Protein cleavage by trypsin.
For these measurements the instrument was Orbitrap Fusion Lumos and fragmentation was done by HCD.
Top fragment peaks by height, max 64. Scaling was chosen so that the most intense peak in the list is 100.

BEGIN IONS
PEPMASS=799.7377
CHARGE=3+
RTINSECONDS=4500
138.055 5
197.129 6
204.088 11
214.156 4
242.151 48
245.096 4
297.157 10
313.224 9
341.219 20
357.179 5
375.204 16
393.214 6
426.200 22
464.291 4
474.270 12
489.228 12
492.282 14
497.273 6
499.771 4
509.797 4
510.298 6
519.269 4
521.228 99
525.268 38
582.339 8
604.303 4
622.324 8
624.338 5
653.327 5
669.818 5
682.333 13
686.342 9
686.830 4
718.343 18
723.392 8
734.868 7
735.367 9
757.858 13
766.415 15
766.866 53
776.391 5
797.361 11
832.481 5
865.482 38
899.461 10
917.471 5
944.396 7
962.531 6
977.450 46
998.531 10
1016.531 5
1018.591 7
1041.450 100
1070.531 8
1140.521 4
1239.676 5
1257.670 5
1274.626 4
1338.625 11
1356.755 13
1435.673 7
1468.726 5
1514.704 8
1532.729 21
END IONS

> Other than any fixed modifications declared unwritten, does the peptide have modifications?
Yes. To be listed: oxidation on M16.

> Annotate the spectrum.
519.269: y4; 682.333: y5 +Y; 797.361: y6 +D; 944.396: y7 +M[+15.9949]; 1041.450: y8 +P; 521.228: y8++; 1140.521: y9 +V; 1338.625: y11 +PT; 669.818: y11++; 1435.673: y12 +P; 718.343: y12++; 1532.729: y13 +P; 766.866: y13++; 242.151: b3 +GAI; 341.219: b4 +V; 766.415: b8; 865.482: b9 +V; 962.531: b10 +P; 1356.755: b14; 977.450: y8-CH4SO; 489.228: y8-CH4SO++; 1274.626: y11-CH4SO; 686.342: y12-CH4SO++; 1468.726: y13-CH4SO; 1514.704: y13-H2O; 734.868: y13-CH4SO++; 757.858: y13-H2O++; 1239.676: b13-H2O; 214.156: a3; 313.224: a4; 197.129: internal-VP; 245.096: internal-PM[+15.9949]; 297.157: internal-PAQ; 357.179: internal-QEV; 393.214: internal-PPPT; 426.200: internal-PAQE; 492.282: internal-PPPTV; 525.268: internal-PAQEV; 622.324: internal-PAQEVP; 735.367: y13-CH4SO++ 13C

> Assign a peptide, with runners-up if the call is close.
GAIVPAQEVPPPTVPM[+15.9949]DYSWAR
Confidence: 99%

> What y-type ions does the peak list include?
y4, y5, y6, y7, y8, y9, y11, y12 and y13.

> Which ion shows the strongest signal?
That's y8 at m/z 1041.450, in other words the last 8 residues (PMDYSWAR), charge 1+.